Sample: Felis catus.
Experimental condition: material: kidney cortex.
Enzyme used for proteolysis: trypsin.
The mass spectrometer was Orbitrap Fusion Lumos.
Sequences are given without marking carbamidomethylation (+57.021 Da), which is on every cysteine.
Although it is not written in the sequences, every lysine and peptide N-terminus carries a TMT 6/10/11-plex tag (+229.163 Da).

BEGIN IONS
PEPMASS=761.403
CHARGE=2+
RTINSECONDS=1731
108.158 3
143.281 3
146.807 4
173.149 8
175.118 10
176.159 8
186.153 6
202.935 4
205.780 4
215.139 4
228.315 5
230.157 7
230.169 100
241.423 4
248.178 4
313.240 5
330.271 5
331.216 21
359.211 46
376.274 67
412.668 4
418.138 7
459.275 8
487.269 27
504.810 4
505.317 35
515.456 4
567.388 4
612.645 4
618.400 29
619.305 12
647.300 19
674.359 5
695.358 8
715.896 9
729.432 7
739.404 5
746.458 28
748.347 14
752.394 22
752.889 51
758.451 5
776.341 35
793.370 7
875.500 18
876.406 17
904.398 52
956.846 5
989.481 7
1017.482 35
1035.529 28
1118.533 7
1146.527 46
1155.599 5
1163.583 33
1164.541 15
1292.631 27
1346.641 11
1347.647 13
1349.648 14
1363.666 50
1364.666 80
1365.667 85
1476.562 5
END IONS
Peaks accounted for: 376.274 is y1 +K; 505.317 is y2 +E; 618.400 is y3 +L; 746.458 is y4 +Q; 875.500 is y5 +E; 1035.529 is y6 +C; 1163.583 is y7 +Q; 359.211 is b1 +E; 487.269 is b2 +Q; 647.300 is b3 +C; 776.341 is b4 +E; 904.398 is b5 +Q; 1017.482 is b6 +L; 1146.527 is b7 +E; 729.432 is y4-NH3; 331.216 is a1; 459.275 is a2; 619.305 is a3; 748.347 is a4; 876.406 is a5; 1118.533 is a7; 752.394 is parent-H2O^2; 752.889 is parent-NH3^2; 418.138 is int QCE; 230.169 is whole tag
Top candidate: EQCEQLEK
How sure: 99%
Modifications: only the fixed ones
Share of listed intensity explained: 62%
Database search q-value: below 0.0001
From protein: Cytochrome b-c1 complex subunit 6 (A0ABI8A8H2)
Protein positions: 26-33
Neutral mass: 1520.791 Da
Residues whose order the peaks leave open: none